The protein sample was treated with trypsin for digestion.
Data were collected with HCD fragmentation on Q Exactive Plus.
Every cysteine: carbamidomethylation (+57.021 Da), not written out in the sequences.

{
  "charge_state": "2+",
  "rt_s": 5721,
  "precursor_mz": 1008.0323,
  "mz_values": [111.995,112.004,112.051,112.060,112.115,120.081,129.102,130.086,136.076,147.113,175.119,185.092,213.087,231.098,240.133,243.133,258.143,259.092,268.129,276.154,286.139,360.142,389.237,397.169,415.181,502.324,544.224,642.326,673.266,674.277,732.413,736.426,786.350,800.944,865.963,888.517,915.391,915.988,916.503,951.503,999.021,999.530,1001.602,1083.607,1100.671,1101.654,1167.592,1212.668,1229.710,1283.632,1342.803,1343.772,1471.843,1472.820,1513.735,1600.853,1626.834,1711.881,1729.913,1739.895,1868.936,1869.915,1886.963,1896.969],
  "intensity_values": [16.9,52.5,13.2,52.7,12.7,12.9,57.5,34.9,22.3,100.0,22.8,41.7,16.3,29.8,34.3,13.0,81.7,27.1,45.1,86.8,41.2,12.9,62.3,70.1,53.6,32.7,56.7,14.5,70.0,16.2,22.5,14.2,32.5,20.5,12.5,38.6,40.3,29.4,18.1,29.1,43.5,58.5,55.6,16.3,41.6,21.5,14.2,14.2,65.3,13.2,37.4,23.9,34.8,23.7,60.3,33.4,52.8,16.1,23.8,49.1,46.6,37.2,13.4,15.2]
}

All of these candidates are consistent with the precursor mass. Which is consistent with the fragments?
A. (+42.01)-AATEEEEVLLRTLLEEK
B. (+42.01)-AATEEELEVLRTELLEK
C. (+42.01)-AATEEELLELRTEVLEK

Pick B, (+42.01)-AATEEELEVLRTELLEK. Matched b and y ions: 22 for A, 30 for B and 21 for C.

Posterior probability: 99%
Matched peaks:
147.113,y1
276.154,y2
258.143,a3
397.169,b4-H2O
673.266,b6
1229.710,y10
389.237,y3
1513.735,b13
999.530,precursor-NH3 2+
129.102,y1-H2O
544.224,b5
1001.602,y8
415.181,b4
1626.834,b14
1739.895,b15
1868.936,b16
268.129,b3-H2O
999.021,precursor-H2O 2+
185.092,b2
1100.671,y9
286.139,b3
915.391,b8
888.517,y7
1342.803,y11
130.086,y1-NH3
1471.843,y12
1600.853,y13
502.324,y4
786.350,b7
231.098,internal TE
915.988,y15 2+
951.503,y16 2+
259.092,internal EE
1729.913,y14
732.413,y6
800.944,y13 2+
213.087,internal TE-H2O
1711.881,y14-H2O
642.326,b11 2+
736.426,y12 2+
1212.668,y10-NH3
1283.632,b11
243.133,internal EL
360.142,internal TEE